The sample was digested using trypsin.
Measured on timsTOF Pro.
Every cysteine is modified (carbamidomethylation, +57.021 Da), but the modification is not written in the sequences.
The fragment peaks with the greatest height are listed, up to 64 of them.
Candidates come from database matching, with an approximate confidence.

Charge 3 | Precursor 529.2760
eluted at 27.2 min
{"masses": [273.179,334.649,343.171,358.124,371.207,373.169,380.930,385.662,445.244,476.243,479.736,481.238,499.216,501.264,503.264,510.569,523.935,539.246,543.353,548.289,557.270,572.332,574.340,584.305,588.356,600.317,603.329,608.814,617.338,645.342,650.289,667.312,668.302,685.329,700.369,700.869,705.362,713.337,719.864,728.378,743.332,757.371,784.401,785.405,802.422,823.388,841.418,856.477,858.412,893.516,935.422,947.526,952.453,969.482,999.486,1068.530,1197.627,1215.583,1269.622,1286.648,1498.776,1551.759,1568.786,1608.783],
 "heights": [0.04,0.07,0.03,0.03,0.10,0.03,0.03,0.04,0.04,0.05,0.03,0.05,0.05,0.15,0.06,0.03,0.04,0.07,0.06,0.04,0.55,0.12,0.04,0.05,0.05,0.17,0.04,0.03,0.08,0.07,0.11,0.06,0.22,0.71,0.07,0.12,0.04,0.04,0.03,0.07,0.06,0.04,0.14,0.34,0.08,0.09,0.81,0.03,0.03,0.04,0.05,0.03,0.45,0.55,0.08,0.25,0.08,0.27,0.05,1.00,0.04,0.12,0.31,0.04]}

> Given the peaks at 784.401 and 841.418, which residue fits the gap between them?
A difference of 57.017 is observed; it matches glycine (G), residue mass 57.021.

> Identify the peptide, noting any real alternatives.
WLAFVQGVQGESHK (very strong)

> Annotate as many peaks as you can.
1286.648 y12 | 841.418 y8 | 685.329 y6 | 969.482 y9 | 557.270 y5 | 952.453 y9-NH3 | 785.405 b7-NH3 | 1068.530 y10 | 668.302 y6-NH3 | 784.401 y7 | 371.207 b3 | 1197.627 b11-H2O | 802.422 b7 | 617.338 b5 | 728.378 b6-NH3 | 334.649 y6-NH3 2+ | 700.369 y13 2+ | 667.312 y6-H2O | 476.243 y9-H2O 2+ | 1269.622 y12-NH3 | 343.171 y6 2+

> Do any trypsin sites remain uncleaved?
Missed sites: 0.

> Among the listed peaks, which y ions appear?
y5, y6, y7, y8, y9, y10, y12 and y13.